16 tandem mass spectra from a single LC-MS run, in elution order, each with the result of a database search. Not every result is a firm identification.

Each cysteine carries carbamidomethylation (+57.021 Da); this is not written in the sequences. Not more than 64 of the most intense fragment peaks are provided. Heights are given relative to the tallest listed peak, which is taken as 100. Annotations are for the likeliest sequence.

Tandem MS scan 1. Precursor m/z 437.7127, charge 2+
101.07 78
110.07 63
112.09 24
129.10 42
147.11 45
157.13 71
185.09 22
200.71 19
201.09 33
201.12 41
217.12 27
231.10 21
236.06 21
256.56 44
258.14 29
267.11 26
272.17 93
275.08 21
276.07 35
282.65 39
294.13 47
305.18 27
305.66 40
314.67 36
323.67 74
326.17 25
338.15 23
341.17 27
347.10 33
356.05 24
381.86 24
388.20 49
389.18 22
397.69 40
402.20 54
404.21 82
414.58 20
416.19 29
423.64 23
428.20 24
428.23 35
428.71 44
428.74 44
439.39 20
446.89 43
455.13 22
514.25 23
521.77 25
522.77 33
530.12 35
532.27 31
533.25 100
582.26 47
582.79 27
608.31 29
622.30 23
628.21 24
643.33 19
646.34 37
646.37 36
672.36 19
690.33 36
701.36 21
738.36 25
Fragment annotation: 608.31 = y6 | 267.11 = b2 | 338.15 = b3 | 217.12 = y4-NH3++ | 428.71 = precursor-H2O++ | 110.07 = H immonium | 112.09 = R-NH3 immonium
Top candidate: HEASGFAR (confidence 80%)

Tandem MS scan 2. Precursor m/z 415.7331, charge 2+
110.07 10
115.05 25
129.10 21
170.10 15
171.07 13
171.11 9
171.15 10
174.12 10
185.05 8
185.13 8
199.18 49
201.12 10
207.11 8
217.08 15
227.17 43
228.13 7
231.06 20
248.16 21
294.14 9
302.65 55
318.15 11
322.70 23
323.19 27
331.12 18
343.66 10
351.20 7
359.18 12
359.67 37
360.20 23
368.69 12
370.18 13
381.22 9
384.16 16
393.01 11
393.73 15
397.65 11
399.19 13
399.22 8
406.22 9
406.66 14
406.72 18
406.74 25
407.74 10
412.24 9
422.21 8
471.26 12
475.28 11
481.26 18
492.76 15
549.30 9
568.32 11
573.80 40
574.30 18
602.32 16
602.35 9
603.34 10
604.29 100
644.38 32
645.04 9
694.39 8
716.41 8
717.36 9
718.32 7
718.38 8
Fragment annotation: 360.20 = y3 | 603.34 = y5 | 716.41 = y6 | 471.26 = b4
Top candidate: NLSRNAR (confidence 85%)
Calculated mass: 829.4518 Da
Precursor error: -0.2 ppm
Protein match: Plakophilin-3 (PKP3, Q9Y446)
Order taken from the database: S3-R4, N5-R7

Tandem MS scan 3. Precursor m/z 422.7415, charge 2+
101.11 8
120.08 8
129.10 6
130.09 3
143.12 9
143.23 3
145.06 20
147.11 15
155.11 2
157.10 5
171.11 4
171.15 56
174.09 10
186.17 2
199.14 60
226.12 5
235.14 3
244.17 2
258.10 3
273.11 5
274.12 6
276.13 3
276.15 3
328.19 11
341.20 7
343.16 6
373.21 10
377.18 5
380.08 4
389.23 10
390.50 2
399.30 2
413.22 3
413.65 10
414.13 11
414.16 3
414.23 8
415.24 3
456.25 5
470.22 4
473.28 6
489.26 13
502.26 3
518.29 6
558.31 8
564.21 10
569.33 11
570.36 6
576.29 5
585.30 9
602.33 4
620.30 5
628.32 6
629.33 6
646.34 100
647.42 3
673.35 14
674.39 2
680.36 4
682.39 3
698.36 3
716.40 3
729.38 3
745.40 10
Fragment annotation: 147.11 = y1 | 276.15 = y2 | 389.23 = y3 | 646.34 = y5 | 745.40 = y6 | 373.21 = y6++ | 199.14 = b2 | 328.19 = b3 | 456.25 = b4 | 569.33 = b5 | 129.10 = y1-H2O | 130.09 = y1-NH3 | 628.32 = y5-H2O | 680.36 = b6-H2O | 171.15 = a2 | 414.23 = precursor-NH3++
Top candidate: VVEQLEK (confidence 99%)
Calculated mass: 843.4702 Da
Precursor error: -2.1 ppm
Protein match: Dipeptidyl peptidase 3 (DPP3, Q9NY33)
Order taken from the database: none

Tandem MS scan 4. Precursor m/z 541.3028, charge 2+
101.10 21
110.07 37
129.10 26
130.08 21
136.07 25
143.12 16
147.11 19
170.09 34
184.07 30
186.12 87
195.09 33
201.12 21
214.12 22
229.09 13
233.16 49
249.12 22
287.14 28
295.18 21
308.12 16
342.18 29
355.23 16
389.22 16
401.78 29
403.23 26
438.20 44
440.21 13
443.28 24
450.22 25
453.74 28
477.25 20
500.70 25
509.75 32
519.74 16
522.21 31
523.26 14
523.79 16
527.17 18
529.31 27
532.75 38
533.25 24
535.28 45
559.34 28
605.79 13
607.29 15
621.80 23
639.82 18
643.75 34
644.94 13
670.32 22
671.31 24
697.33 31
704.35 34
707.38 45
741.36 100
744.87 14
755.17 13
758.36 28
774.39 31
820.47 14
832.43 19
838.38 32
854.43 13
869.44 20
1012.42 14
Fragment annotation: 147.11 = y1 | 559.34 = y5 | 195.09 = b2 | 523.26 = b5 | 707.38 = b7 | 820.47 = b8 | 129.10 = y1-H2O | 110.07 = H immonium
Top candidate: HGQSLLALDK (confidence 90%)
Calculated mass: 1080.5928 Da
Precursor error: -1.6 ppm
Protein match: Actin-binding LIM protein 3 (ABLIM3, O94929)
Order taken from the database: H1-G2, Q3-L5, L6-A7

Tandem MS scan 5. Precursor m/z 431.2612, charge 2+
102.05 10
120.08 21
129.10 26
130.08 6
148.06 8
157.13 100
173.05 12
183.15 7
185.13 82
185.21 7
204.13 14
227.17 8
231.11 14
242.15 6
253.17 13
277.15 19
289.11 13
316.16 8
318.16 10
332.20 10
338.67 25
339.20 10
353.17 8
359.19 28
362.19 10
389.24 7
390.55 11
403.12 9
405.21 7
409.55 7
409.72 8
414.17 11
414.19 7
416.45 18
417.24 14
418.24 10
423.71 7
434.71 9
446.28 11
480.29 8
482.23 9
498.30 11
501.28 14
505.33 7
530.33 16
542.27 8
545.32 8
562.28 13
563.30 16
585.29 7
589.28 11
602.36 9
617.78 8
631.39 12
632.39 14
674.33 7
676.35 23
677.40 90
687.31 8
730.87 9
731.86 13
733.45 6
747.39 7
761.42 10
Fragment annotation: 417.24 = y4 | 530.33 = y5 | 677.40 = y6 | 339.20 = y6++ | 185.13 = b2 | 332.20 = b3 | 129.10 = y1-H2O | 498.30 = b5-H2O | 157.13 = a2 | 120.08 = F immonium
Top candidate: AIFLAAQK (confidence 90%)
Calculated mass: 860.5120 Da
Precursor error: -4.8 ppm
Protein match: Large ribosomal subunit protein uL11m (MRPL11, Q9Y3B7)
Order taken from the database: A1-I2, A5-K8

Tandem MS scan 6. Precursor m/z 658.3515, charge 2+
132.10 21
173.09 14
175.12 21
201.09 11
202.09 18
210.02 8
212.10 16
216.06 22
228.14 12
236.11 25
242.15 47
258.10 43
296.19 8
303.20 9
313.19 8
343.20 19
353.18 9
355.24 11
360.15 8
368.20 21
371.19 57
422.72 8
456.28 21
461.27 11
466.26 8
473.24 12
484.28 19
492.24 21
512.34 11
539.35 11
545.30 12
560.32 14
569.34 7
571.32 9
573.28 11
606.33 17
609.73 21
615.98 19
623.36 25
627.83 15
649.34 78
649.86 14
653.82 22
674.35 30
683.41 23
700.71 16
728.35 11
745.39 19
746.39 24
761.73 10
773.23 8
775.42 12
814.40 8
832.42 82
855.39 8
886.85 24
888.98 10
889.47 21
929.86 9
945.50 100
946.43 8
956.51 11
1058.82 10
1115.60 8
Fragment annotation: 175.12 = y1 | 674.35 = y5 | 745.39 = y6 | 832.42 = y7 | 242.15 = b2 | 355.24 = b3 | 484.28 = b4 | 571.32 = b5 | 814.40 = y7-H2O | 466.26 = b4-H2O | 649.34 = precursor-H2O++
Top candidate: QLIESADEVRR (confidence 95%)
Calculated mass: 1314.6892 Da
Precursor error: -0.6 ppm
Protein match: Transcription initiation factor TFIID subunit 1 (TAF1, P21675)
Order taken from the database: Q1-L2, D7-R10

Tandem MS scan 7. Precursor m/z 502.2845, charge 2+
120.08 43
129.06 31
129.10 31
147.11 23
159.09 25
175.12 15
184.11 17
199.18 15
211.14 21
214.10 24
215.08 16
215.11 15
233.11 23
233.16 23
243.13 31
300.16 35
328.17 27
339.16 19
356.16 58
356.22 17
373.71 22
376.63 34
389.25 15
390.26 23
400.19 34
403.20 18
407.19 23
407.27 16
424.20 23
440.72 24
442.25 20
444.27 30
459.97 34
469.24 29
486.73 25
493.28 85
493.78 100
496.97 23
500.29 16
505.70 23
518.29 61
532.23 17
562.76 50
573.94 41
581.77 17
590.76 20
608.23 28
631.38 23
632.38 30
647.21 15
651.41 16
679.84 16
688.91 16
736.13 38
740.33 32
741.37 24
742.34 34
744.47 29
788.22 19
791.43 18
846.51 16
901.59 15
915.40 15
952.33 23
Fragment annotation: 175.12 = y1 | 389.25 = y3 | 518.29 = y4 | 631.38 = y5 | 744.47 = y6 | 500.29 = y4-H2O | 356.16 = b3-NH3 | 469.24 = b4-NH3 | 493.28 = precursor-H2O++ | 493.78 = precursor-NH3++ | 356.22 = LLE internal
Top candidate: QMLLELTR (confidence 99%)
Calculated mass: 1002.5532 Da
Precursor error: +1.2 ppm
Protein match: Bcl-2-like protein 13 (BCL2L13, Q9BXK5)
Order taken from the database: Q1-M2, L6-T7

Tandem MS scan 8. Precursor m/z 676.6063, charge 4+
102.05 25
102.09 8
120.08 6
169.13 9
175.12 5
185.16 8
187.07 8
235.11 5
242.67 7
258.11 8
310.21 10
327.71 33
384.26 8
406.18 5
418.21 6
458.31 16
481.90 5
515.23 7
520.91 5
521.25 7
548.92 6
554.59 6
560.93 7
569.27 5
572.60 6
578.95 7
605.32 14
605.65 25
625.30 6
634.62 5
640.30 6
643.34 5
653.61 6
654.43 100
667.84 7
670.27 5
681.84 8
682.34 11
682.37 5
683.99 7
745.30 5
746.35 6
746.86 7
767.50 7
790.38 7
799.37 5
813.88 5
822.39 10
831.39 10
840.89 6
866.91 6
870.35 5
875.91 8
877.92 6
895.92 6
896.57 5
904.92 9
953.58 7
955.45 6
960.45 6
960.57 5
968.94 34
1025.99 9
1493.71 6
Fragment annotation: 175.12 = y1 | 458.31 = y4 | 654.43 = y6 | 327.71 = y6++ | 767.50 = y7 | 384.26 = y7++ | 896.57 = y8 | 953.58 = y9 | 625.30 = b11++ | 681.84 = b12++ | 746.35 = b13++ | 875.91 = b16++ | 968.94 = b18++ | 683.99 = b19+++ | 831.39 = b15-H2O++ | 866.91 = b16-H2O++ | 895.92 = b17-NH3++ | 960.45 = b18-NH3++ | 187.07 = GE internal | 235.11 = FS internal | 258.11 = AGE internal | 310.21 = IPV internal | 102.05 = E immonium | 120.08 = F immonium | 682.34 = b12++ 13C
Top candidate: KTFSHELSDFGLESTAGEIPVVAIR (confidence 90%)
Calculated mass: 2702.3915 Da
Precursor error: +1.7 ppm
Protein match: Protein disulfide-isomerase A3 (PDIA3, P30101)
Order taken from the database: K1-G11, S14-A16, P20-V21, V22-I24

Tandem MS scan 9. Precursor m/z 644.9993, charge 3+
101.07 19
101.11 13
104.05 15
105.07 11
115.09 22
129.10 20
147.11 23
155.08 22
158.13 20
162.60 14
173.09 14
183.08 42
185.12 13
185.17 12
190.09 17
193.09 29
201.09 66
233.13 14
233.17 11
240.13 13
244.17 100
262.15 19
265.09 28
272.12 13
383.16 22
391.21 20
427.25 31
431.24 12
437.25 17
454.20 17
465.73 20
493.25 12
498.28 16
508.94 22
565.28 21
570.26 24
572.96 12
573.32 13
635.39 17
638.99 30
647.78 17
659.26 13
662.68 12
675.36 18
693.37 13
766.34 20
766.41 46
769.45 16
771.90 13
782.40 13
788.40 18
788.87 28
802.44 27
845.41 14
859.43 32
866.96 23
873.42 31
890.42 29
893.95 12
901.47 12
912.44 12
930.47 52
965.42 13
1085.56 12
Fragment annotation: 147.11 = y1 | 244.17 = y2 | 859.43 = y7 | 930.47 = y8 | 465.73 = y8++ | 890.42 = b8 | 912.44 = y8-H2O | 659.26 = b6-NH3 | 233.17 = a2 | 638.99 = precursor-H2O+++ | 101.11 = K immonium
Top candidate: FLDGNELTLADCNLLPK (confidence 90%)
Calculated mass: 1931.9663 Da
Precursor error: +5.1 ppm
Protein match: Chloride intracellular channel protein 1 (CLIC1, O00299)
Order taken from the database: F1-T8, D11-L15

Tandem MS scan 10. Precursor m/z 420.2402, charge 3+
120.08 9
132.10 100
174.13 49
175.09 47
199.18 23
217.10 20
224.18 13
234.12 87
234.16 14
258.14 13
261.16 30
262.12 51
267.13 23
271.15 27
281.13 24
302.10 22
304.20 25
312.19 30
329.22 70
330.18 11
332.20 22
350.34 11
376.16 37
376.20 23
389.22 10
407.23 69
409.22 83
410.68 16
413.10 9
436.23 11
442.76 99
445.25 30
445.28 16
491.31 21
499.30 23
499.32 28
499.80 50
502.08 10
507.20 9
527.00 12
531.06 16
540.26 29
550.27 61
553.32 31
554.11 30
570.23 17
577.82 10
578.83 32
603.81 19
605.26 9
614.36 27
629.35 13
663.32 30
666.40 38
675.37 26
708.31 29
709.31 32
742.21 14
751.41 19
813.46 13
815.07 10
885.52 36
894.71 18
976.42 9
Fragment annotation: 553.32 = y4 | 666.40 = y5 | 813.46 = y6 | 407.23 = y6++ | 442.76 = y7++ | 499.30 = y8++ | 262.12 = b2 | 234.12 = a2 | 332.20 = FLA internal | 389.22 = FIQ internal | 445.28 = LAFI internal | 120.08 = F immonium
Top candidate: NFLAFIQHLR (confidence 99%)
Calculated mass: 1257.6982 Da
Precursor error: +0.4 ppm
Protein match: Microsomal triglyceride transfer protein large subunit (MTTP, P55157)
Order taken from the database: N1-F2, Q7-R10

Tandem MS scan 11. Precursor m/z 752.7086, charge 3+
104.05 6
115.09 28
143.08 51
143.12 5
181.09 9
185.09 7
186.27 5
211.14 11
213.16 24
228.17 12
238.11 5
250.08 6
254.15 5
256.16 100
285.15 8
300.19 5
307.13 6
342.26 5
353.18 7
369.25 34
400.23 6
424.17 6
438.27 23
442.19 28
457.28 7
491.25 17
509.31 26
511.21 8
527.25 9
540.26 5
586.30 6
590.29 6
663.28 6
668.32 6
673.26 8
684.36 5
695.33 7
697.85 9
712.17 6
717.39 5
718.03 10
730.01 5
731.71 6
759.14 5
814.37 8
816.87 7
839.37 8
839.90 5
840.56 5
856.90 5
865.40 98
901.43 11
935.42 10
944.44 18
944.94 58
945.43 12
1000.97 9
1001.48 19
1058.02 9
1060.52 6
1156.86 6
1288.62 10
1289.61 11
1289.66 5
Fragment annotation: 438.27 = y3 | 1000.97 = y17++ | 143.08 = b2 | 256.16 = b3 | 115.09 = a2 | 228.17 = a3 | 104.05 = M immonium | 1001.48 = y17++ 13C
Top candidate: AALYVGDLDPDVTEDMLYKK (confidence 60%)

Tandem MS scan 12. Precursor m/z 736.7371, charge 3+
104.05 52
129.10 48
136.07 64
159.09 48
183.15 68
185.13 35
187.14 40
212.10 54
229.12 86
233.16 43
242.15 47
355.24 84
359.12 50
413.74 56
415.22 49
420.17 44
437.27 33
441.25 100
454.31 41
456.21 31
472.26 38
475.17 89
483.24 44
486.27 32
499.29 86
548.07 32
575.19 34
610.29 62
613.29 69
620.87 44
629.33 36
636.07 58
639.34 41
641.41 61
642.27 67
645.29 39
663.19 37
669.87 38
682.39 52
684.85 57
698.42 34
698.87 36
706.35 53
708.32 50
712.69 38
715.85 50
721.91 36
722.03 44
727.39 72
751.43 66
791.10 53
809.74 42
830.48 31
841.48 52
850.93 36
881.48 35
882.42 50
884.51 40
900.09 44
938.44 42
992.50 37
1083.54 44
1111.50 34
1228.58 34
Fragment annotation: 499.29 = y5 | 727.39 = y7 | 881.48 = y9 | 441.25 = y9++ | 1083.54 = y11 | 454.31 = b4 | 698.42 = b6 | 437.27 = b4-NH3 | 104.05 = M immonium | 159.09 = W immonium
Top candidate: VLLQMLQWLDSPGVEGGPLR (confidence 90%)
Calculated mass: 2207.1773 Da
Precursor error: +5.5 ppm
Protein match: Integrator complex subunit 1 (INTS1, Q8N201)
Order taken from the database: V1-Q4, M5-L6, Q7-L9, D10-S11, P12-G13, V14-E15, G16-R20

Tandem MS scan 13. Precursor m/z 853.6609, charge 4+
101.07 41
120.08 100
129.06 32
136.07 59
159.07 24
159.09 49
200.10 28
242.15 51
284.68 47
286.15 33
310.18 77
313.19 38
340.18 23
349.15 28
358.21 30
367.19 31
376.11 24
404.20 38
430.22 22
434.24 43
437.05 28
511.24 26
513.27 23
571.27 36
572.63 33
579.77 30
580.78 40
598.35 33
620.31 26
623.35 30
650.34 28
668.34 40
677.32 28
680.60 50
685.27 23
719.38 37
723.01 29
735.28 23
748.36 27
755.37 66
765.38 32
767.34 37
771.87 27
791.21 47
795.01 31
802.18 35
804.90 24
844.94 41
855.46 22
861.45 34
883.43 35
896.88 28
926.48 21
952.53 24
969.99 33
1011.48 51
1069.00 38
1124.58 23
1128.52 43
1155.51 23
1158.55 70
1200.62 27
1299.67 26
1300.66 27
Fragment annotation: 310.18 = y2 | 367.19 = y3 | 668.34 = y6 | 755.37 = y7 | 883.43 = y8 | 1011.48 = y10 | 1158.55 = y11 | 579.77 = y11++ | 349.15 = b3 | 677.32 = b6 | 748.36 = b7 | 861.45 = b8 | 571.27 = y11-NH3++ | 620.31 = y12-H2O++ | 896.88 = y16-NH3++ | 1200.62 = b12-H2O | 1299.67 = b13-H2O | 1300.66 = b13-NH3 | 101.07 = Q immonium | 120.08 = F immonium | 136.07 = Y immonium | 159.09 = W immonium
Top candidate: ANYLSQALQAGTVWVNCYDVFGAQSPFGGYK (confidence 90%)
Calculated mass: 3410.6030 Da
Precursor error: +3.4 ppm
Protein match: Aldehyde dehydrogenase, mitochondrial (ALDH2, P05091)
Order taken from the database: A1-Y3, L4-Q6, Q9-V20, G22-A23, P26-G28, Y30-K31

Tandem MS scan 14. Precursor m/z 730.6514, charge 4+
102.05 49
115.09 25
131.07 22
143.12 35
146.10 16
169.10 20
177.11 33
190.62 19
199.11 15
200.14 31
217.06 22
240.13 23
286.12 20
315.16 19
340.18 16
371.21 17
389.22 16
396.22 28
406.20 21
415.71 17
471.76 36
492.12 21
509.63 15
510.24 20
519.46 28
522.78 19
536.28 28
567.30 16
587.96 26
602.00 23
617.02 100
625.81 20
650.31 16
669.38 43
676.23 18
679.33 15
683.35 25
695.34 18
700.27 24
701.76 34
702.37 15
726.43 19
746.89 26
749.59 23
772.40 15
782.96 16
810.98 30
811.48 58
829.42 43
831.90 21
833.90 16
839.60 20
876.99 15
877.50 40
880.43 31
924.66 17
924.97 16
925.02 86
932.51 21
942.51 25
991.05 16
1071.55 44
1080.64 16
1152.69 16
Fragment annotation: 1080.64 = y9 | 669.38 = y11++ | 810.98 = y14++ | 925.02 = y16++ | 617.02 = y16+++ | 169.10 = b2 | 240.13 = b3 | 772.40 = b9 | 829.42 = b10 | 942.51 = b11 | 1071.55 = b12 | 536.28 = b7-H2O | 683.35 = b8-H2O | 286.12 = PMG internal | 371.21 = LWA internal | 389.22 = FAGL internal | 396.22 = PALGG internal | 811.48 = y14++ 13C
Top candidate: APALGGSFAGLEPMGLLWALEPEKPLVR (confidence 90%)
Calculated mass: 2918.5728 Da
Precursor error: +1.3 ppm
Order taken from the database: A1-P2, L4-A9, P13-M14, G15-L17, W18-A19, L20-R28

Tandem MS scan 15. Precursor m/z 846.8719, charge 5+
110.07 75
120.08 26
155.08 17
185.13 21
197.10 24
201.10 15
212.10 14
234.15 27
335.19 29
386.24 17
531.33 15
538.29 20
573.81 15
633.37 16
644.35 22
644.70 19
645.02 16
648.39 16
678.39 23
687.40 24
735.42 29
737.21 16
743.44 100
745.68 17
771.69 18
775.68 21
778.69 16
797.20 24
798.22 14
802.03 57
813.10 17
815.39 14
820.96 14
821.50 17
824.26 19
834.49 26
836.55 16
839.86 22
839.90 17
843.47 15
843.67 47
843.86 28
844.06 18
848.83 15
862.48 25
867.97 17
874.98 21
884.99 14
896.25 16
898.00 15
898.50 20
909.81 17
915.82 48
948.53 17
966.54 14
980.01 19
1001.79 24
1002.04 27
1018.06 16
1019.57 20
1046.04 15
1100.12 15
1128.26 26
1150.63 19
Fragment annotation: 234.15 = y2 | 335.19 = y3 | 648.39 = y6 | 735.42 = y7 | 834.49 = y8 | 948.53 = y9 | 1019.57 = y10 | 644.35 = y18+++ | 915.82 = y26+++ | 538.29 = b5 | 743.44 = b14++ | 966.54 = b18++ | 644.70 = b18+++ | 1150.63 = b22++ | 813.10 = b23+++ | 633.37 = b6-H2O | 843.47 = precursor-NH3^5 | 110.07 = H immonium | 120.08 = F immonium | 843.67 = precursor-NH3^5 13C | 843.86 = precursor-NH3^5 13C2 | 844.06 = precursor-NH3^5 13C3
Top candidate: LLSHSLLVTLASHLPSDFTPAVHASLDKFLANVSTVLTSK (confidence 90%)
Calculated mass: 4229.3100 Da
Precursor error: +3.1 ppm
Protein match: Hemoglobin subunit alpha (HBA, P01966)
Order taken from the database: L1-S5, L6-L14, P15-F18, T19-V22, A24-L30, T35-L37, S39-K40

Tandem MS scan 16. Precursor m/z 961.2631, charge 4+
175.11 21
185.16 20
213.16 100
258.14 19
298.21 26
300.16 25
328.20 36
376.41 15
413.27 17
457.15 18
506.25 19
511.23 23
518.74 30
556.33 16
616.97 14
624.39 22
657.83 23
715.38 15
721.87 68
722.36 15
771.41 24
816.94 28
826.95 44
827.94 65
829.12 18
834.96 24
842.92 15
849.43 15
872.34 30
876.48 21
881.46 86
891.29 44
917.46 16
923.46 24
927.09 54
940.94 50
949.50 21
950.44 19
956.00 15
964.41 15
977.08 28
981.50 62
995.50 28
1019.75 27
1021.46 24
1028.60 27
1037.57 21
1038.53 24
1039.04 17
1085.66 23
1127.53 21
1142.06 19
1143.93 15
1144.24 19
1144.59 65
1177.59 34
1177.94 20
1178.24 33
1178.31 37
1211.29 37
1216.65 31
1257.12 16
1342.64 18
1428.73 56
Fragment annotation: 1428.73 = y12 | 771.41 = y13++ | 881.46 = y15++ | 981.50 = y17++ | 1143.93 = y32+++ | 1177.59 = y33+++ | 213.16 = b2 | 413.27 = b4 | 827.94 = b17++ | 657.83 = y11-NH3++ | 258.14 = VTG internal
Top candidate: VLVTGGAGYIGSHTVLELLEAGYLPVVIDNFHNAFR (confidence 60%)

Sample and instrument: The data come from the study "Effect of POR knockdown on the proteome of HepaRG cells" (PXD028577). The biological material was derived from Homo sapiens. Recorded for this sample: strain: HepaRG; material: differentiated HepaRG cells. Protease used: trypsin. The measurements were made on 6550 iFunnel Q-TOF LC/MS.